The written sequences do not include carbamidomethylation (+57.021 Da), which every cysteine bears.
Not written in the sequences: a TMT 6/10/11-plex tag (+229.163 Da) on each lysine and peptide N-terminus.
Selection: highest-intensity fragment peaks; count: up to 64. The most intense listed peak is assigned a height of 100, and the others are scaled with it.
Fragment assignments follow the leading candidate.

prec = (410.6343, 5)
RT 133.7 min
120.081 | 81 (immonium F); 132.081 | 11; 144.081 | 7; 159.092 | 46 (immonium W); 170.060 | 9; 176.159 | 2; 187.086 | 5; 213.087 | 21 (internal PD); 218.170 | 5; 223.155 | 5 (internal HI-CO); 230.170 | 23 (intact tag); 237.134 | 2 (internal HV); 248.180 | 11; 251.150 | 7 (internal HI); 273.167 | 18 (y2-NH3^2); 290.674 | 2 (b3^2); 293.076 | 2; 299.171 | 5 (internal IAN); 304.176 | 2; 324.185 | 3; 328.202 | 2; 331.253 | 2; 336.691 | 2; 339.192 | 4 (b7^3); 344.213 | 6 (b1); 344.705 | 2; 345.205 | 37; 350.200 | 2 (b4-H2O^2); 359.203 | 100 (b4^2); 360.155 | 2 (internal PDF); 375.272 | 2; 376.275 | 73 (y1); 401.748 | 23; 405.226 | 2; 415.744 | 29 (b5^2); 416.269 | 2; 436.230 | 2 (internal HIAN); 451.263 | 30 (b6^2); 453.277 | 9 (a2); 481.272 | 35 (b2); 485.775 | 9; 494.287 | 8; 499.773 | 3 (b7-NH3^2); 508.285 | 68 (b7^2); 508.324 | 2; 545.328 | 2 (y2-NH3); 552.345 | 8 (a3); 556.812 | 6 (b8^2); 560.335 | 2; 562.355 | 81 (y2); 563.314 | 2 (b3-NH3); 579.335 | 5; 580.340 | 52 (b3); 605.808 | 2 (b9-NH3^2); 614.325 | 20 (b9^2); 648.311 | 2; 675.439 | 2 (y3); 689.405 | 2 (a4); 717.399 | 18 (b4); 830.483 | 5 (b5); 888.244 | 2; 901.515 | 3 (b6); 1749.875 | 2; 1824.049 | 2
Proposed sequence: NHVHIANPDFIWK
P(correct): 99%
Other contenders: none
Formula: C91[13C]8H147N23[15N]2O22
Precursor mass error: -0.5 ppm
Source protein: Protein mono-ADP-ribosyltransferase PARP4 (PARP4, Q9UKK3)

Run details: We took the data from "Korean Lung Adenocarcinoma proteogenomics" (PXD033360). The biological source of the sample is Homo sapiens. Recorded for this sample: material: lung tissue; clinical group: never-smoker lung adenocarcinoma without EGFR or ALK alteration; extract: tryptic peptides, high-pH reversed-phase fraction, global proteome; fraction: 8. The protease here was trypsin. Spectra were recorded on Q Exactive using HCD fragmentation.